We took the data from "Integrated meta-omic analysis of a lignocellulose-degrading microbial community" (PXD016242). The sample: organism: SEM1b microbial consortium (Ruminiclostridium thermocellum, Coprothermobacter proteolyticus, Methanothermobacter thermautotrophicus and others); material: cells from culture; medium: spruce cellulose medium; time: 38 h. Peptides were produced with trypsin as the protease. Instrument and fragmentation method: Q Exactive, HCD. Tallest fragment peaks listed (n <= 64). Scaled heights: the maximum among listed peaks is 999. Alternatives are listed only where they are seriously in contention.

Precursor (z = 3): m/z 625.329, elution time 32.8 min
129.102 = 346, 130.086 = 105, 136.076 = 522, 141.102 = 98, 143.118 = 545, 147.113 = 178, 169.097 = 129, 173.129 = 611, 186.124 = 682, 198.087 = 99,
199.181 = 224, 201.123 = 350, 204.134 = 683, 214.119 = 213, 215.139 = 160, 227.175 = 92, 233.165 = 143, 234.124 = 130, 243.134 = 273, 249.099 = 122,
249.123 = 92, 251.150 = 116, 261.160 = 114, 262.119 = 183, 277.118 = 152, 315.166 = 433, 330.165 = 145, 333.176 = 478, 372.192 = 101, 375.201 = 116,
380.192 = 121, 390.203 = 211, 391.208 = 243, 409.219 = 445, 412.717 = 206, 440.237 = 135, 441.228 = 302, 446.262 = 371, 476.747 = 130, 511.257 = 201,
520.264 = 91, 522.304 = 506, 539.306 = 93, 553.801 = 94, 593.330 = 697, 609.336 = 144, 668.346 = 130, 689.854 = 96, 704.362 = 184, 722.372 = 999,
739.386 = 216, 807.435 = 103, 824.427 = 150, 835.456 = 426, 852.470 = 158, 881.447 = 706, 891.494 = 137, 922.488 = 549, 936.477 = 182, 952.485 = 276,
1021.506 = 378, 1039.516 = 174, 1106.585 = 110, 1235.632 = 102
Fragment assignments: y1-H2O (129.102), y1-NH3 (130.086), y1 (147.113), IS-CO internal (173.129), y2-H2O (186.124), IS internal (201.123), y2 (204.134), b2 (215.139), FL-CO internal (233.165), LE internal (243.134), EF-CO internal (249.123), FL internal (261.160), EF internal (277.118), y3-H2O (315.166), SLE internal (330.165), y3 (333.176), LEF-H2O internal (372.192), b7-H2O 2+ (375.201), LEF internal (390.203), b3-H2O (391.208), b3 (409.219), b8 2+ (412.717), b9 2+ (441.228), y4 (446.262), b10 2+ (476.747), b11-H2O 2+ (511.257), b11 2+ (520.264), b4 (522.304), y5 (593.330), b5 (609.336), y6-H2O (704.362), y6 (722.372), b8 (824.427), y7 (835.456), b9 (881.447), y8 (922.488), b10 (952.485), b11-H2O (1021.506), b11 (1039.516)
Best candidate: ITH[+57.0215]ISTGGGASLEFLEGK
Est. probability: 70%
Neutral mass: 1872.965 Da